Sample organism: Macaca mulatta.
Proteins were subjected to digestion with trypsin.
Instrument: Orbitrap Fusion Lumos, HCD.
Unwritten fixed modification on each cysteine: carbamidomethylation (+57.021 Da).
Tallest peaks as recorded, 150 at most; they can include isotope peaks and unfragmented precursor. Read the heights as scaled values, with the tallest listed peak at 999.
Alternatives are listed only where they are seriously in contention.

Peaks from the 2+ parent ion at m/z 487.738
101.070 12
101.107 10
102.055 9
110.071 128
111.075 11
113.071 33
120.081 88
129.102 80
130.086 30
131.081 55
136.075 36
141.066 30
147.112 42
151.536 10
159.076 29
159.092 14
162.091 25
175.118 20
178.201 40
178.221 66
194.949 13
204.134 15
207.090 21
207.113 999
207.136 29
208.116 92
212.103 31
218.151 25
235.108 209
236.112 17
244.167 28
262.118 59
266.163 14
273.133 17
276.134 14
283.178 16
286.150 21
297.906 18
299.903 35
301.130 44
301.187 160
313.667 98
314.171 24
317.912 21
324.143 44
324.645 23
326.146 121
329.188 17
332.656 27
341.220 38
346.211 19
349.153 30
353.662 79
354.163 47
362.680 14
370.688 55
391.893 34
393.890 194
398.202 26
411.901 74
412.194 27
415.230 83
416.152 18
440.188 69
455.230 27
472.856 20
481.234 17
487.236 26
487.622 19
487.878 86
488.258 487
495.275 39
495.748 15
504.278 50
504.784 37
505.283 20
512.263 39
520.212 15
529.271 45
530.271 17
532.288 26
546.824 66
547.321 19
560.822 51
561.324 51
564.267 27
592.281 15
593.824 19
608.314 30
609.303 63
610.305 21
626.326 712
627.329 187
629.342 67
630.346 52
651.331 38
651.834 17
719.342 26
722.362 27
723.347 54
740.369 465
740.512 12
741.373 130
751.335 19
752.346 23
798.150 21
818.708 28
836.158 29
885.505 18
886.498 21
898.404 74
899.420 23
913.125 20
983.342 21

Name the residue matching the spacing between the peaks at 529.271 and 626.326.
A difference of 97.055 is observed; it matches proline (P), residue mass 97.053.

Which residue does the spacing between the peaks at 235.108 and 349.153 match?
Measured gap 114.045 versus residue mass 114.043: a match to asparagine (N).

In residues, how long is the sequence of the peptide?
9 residues.

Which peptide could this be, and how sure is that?
SFNPNNPGK
Posterior probability: 99%

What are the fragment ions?
147.112 -> y1 | 204.134 -> y2 | 301.187 -> y3 | 415.230 -> y4 | 529.271 -> y5 | 626.326 -> y6 | 313.667 -> y6 2+ | 740.369 -> y7 | 370.688 -> y7 2+ | 235.108 -> b2 | 349.153 -> b3 | 129.102 -> y1-H2O | 130.086 -> y1-NH3 | 283.178 -> y3-H2O | 398.202 -> y4-NH3 | 609.303 -> y6-NH3 | 723.347 -> y7-NH3 | 207.113 -> a2 | 212.103 -> internal NP | 262.118 -> internal FN | 326.146 -> internal NPN | 440.188 -> internal NPNN | 101.107 -> imm K | 120.081 -> imm F | 208.116 -> a2 M+1 | 236.112 -> b2 M+1 | 314.171 -> y6 2+ M+1 | 530.271 -> y5 M+1 | 610.305 -> y6-NH3 M+1 | 627.329 -> y6 M+1 | 741.373 -> y7 M+1